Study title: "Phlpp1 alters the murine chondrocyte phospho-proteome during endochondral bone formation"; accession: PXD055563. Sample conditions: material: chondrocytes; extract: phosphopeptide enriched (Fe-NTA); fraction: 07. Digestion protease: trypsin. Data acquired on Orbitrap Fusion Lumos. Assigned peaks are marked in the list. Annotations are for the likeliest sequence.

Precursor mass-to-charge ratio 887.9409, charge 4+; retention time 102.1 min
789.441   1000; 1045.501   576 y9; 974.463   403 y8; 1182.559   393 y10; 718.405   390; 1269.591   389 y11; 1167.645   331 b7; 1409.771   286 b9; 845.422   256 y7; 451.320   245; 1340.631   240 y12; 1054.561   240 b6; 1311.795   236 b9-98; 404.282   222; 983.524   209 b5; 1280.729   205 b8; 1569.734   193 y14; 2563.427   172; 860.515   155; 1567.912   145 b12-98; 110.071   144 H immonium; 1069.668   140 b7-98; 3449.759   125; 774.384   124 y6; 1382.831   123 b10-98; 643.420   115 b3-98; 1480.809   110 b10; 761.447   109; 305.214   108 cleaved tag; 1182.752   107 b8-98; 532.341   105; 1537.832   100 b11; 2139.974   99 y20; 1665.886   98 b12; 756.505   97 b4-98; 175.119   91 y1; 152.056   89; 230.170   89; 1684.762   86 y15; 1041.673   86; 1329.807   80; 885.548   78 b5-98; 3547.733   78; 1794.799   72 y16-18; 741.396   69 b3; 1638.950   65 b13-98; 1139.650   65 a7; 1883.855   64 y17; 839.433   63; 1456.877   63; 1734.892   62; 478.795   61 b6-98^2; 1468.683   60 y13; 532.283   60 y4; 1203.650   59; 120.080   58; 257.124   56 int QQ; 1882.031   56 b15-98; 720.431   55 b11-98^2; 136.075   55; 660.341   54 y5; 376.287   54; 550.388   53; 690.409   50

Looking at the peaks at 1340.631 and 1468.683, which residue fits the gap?
Subtraction gives 128.052, which matches the residue mass of glutamine (Q) (128.059).

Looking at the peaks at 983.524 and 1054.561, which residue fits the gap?
Observed difference: 71.037. Matching residue: alanine (A). Residue mass: 71.037.

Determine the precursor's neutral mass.
3547.734 Da [(m/z − 1.00728) × 4].

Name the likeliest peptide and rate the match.
(tmtpro)-IRS(ph)IEALLEAGQAQDTQASHAEANQQQTR (99%)

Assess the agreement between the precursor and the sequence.
Since the calculated m/z is 887.9408, the error works out to +0.1 ppm.

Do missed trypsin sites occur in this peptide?
1 skipped, after R2.